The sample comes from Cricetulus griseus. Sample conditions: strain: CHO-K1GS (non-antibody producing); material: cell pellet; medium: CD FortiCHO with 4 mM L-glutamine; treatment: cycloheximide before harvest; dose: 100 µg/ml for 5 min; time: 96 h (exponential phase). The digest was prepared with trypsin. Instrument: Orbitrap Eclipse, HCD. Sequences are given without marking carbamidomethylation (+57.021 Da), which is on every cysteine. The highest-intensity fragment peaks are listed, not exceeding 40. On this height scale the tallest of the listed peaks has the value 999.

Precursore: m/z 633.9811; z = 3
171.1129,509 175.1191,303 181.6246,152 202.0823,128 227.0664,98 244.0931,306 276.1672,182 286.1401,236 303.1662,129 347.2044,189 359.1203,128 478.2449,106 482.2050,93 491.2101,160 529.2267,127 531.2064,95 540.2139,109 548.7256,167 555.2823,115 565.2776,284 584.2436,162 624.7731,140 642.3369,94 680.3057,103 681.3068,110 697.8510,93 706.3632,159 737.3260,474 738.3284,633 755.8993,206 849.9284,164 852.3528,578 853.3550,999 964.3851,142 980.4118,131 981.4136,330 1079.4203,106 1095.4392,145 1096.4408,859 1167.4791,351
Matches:
  NSGMVQSQEAPKQEAPAK, 60%
Interpreted peaks:
* 202.0823 = b2
* 642.3369 = y12++
* 697.8510 = y13-NH3++
* 706.3632 = y13++
* 755.8993 = y14++
* 849.9284 = y16++
Probable second peptide in the scan: VADQDGDSMATR (2+), giving b2 171.1129, y1 175.1191, y2 276.1672, b3 286.1401, y3 347.2044, y4 478.2449, b5 529.2267, y5 565.2776, y6 680.3057, y7 737.3260, y8 852.3528, y9 980.4118, y10 1095.4392